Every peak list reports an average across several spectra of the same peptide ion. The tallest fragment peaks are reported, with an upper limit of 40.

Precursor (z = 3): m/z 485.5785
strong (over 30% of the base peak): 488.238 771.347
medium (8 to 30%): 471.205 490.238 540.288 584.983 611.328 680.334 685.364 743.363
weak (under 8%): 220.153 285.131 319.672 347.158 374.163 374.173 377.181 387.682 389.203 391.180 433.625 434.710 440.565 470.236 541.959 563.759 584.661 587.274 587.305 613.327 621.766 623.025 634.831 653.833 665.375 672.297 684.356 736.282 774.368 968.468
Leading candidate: GVFHVAC[Carbamidomethyl]PVPTDR
Confidence: 0.99
Alternative assignments: none found
PTMs: carbamidomethylation on C7
Chemical formula: C64H99N19O18S
Bonds covered: 6 of 12
Order taken from the database: G1-V5, T11-R13
Assignments: 488.238 [y4]; 771.347 [b7]; 540.288 [b5]; 611.328 [b6]; 471.205 [y4-NH3]; 743.363 [a7]; 470.236 [y4-H2O]; 374.163 [y3-NH3]; 587.305 [y5]; 684.356 [y6]; 285.131 [internal-FH]; 391.180 [y3]; 434.710 [b8(2+)]; 377.181 [b7-H2O(2+)]

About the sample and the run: The sample originates from Zea mays. Ion dissociation was performed by CID.